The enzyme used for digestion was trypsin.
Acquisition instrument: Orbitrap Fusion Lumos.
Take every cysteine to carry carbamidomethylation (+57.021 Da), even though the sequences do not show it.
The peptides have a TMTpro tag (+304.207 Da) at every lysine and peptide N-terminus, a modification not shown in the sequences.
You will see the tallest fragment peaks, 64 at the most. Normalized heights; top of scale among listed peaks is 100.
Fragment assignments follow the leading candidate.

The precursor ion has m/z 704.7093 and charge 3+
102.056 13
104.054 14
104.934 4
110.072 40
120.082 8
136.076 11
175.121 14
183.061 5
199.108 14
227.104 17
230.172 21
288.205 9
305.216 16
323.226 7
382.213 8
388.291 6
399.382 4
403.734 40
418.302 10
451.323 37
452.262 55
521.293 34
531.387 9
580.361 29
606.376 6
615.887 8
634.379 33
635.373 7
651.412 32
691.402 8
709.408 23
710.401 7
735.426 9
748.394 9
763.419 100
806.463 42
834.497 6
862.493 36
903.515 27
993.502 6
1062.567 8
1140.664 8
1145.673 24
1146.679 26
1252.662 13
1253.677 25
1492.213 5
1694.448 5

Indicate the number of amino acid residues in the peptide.
Peptide length = 13 residues.

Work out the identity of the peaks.
y1 +K (451.323), y2 +E (580.361), y3 +E (709.408), y4 +P (806.463), y4++ (403.734), y5 +P (903.515), y5++ (452.262), b2 +SE (521.293), b3 +I (634.379), b4 +E (763.419), b5 +V (862.493), y3-H2O (691.402), a3 (606.376), a4 (735.426), a5 (834.497), internal EP-CO (199.108), internal EP (227.104), imm E (102.056), imm M (104.054), tag ion (305.216)

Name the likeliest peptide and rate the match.
1) SEIEVMSEPPEEK	secure

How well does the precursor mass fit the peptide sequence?
Against the calculated m/z of 704.7057, the error is +5.1 ppm.

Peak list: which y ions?
y1, y2, y3, y4 and y5.

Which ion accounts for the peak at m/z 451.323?
The m/z 451.323 peak is y1, meaning the last residue (K), charge 1+.

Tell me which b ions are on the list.
b2, b3, b4 and b5.